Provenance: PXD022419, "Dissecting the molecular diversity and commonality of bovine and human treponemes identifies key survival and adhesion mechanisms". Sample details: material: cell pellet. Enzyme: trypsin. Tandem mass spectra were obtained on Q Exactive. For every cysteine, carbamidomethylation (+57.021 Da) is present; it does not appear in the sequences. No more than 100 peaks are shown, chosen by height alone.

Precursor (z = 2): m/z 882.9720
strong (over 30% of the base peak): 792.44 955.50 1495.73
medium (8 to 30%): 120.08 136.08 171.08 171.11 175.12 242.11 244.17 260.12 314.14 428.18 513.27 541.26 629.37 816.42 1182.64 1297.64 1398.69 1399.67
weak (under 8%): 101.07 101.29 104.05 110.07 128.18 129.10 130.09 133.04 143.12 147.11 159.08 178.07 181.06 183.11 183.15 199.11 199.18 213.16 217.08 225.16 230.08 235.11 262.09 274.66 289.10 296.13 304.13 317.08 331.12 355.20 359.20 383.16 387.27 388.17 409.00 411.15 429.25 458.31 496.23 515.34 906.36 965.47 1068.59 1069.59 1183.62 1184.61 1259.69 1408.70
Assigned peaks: 175.12: y1, 387.27: y3, 458.31: y4, 515.34: y5, 629.37: y6, 792.44: y7, 955.50: y8, 1068.59: y9, 1182.64: y10, 1297.64: y11, 1398.69: y12, 1495.73: y13, 171.11: b2, 143.12: a2, 199.11: int. PT, 213.16: int. LV, 217.08: int. TD, 230.08: int. DN, 296.13: int. PTD-18, 314.14: int. PTD, 331.12: int. TDN, 355.20: int. GVPT, 428.18: int. PTDN, 541.26: int. PTDNI, 136.08: Imm-Y, 1069.59: y9 M+1
Matches:
1. IGVPTDNIYYNGALVR - high, 99%
Chemical formula: C80H125N21O24
Monoisotopic mass: 1763.9206 Da
Mass error: +5.0 ppm
Matched intensity: 64%
Bond coverage: 13 of 15
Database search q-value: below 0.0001
Measured neutral mass: 1763.929 Da
Residues the ladder does not order: I1-G2, L14-V15